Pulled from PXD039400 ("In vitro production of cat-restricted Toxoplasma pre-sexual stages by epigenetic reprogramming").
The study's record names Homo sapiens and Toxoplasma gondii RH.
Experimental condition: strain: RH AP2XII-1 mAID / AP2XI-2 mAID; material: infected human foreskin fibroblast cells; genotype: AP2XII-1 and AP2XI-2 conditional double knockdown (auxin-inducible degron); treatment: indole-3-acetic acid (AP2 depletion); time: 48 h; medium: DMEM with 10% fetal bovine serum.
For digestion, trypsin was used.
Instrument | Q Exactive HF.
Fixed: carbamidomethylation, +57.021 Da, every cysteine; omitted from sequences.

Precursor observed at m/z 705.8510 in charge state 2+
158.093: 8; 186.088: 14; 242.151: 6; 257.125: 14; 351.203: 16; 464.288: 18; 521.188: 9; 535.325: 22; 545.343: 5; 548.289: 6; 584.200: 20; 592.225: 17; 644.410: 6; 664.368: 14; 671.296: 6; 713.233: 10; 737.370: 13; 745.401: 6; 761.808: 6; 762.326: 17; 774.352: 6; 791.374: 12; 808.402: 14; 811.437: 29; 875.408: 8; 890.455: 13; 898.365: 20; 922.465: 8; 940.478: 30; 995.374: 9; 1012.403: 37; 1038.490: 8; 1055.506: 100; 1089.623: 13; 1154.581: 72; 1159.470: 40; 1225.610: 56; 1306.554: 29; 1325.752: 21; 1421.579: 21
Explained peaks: 158.09 a2; 186.09 b2; 242.15 internal-AAV; 257.13 b3; 351.20 y3; 464.29 y4; 521.19 internal-DEFE; 535.33 y5; 664.37 y6; 811.44 y7; 922.47 y8-H2O; 940.48 y8; 1055.51 y9; 1154.58 y10; 1225.61 y11
Putative peptide: NAAVDEFEALGFK
Confidence: 0.99
Alternative assignments: -
Mods: none
Formula: C64H95N15O21
Calculated monoisotopic mass: 1409.6827 Da
Precursor mass error: +3.4 ppm
Matched intensity: 53%
Bonds covered: 9 of 12
From protein: Peroxiredoxin 3 (BN1205_025170, A0A0F7V1V9)
Observed mass: 1409.687 Da
Order taken from the database: N1-A2, G11-K13